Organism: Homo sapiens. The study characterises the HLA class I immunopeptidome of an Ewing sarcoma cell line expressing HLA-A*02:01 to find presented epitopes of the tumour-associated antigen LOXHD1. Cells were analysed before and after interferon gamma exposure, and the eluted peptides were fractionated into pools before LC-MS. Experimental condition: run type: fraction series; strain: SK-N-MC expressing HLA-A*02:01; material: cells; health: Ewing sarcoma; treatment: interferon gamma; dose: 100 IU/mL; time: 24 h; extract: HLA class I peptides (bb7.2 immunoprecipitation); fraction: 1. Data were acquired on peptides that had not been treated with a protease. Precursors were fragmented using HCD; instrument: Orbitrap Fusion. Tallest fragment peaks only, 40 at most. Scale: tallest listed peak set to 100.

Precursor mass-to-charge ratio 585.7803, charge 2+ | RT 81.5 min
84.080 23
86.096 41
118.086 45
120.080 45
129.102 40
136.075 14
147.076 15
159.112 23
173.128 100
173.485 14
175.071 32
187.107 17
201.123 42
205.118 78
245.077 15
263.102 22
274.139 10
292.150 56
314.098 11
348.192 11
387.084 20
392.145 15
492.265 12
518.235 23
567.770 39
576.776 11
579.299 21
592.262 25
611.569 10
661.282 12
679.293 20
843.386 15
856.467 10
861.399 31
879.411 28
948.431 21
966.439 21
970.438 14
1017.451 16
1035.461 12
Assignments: 86.096 imm. L/I, 118.086 y1, 120.080 imm. F, 147.076 SS-CO internal, 173.128 a2, 175.071 SS internal, 187.107 y2-H2O, 201.123 b2, 205.118 y2, 245.077 DE internal, 263.102 FD internal, 274.139 y3-H2O, 292.150 y3, 348.192 b3, 392.145 FDE internal, 492.265 y5, 576.776 precursor-H2O++, 579.299 y6, 592.262 b5, 661.282 b6-H2O, 679.293 b6, 861.399 b8-H2O, 879.411 b8, 948.431 b9-H2O, 966.439 b9, 970.438 y9, 1035.461 b10-H2O
ID: SLFDESTVSSV
Probability correct: 0.99
Modified residues: none; Molecular formula: C50H79N11O21; Calculated monoisotopic mass: 1169.5452 Da; Precursor mass error: +0.7 ppm; Intensity explained: 75%; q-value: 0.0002; Species: Homo sapiens; Order not shown by the fragments: S1-L2, D4-E5, T7-V8